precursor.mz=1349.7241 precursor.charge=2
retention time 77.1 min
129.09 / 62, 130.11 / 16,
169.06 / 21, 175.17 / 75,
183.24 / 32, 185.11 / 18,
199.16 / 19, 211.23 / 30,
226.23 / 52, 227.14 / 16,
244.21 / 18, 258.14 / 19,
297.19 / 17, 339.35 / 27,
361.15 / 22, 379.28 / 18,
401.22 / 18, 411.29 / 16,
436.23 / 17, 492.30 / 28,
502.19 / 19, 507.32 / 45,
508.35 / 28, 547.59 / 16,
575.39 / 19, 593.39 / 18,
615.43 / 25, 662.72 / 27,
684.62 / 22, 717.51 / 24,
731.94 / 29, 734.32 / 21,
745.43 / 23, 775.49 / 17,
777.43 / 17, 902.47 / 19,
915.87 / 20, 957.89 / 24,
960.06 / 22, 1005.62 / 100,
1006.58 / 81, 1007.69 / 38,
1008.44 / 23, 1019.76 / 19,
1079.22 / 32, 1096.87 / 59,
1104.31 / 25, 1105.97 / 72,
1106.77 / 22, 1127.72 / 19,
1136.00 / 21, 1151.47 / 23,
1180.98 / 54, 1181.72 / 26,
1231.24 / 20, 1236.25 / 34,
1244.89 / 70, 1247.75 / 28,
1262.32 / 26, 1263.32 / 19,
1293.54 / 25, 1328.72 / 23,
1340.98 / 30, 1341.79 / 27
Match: LPKPAPLLELDVQNEEHLSTLADR, confident
Modifications: none
Monoisotopic mass: 2697.4337 Da
Precursor error: -0.0 ppm
Share of listed intensity explained: 29%
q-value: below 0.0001
Source protein: Enoyl-[acyl-carrier-protein] reductase [NADH] (inhA, P42829)
Precursor neutral mass: 2697.434 Da
Peak assignments: y1 175.17, a2 183.24, b2 211.23, b3 339.35, y3 361.15, b4 436.23, b5 507.32, y5 575.39, b7 717.51, y7 775.49, y19²⁺ 1096.87, y21²⁺ 1180.98, y22²⁺ 1244.89, y23²⁺ 1293.54, precursor-H2O²⁺ 1340.98

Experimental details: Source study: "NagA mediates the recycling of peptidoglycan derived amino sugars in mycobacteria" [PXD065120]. The sample was taken from Mycolicibacterium smegmatis. Conditions of this sample: material: whole cells; medium: Middlebrook 7H9; time: mid-exponential phase (OD600 0.8); genotype: wild type. Digestion was done with trypsin. The mass spectrometer was Orbitrap Fusion. Fragments were measured at unit resolution, so match them within 0.5 m/z.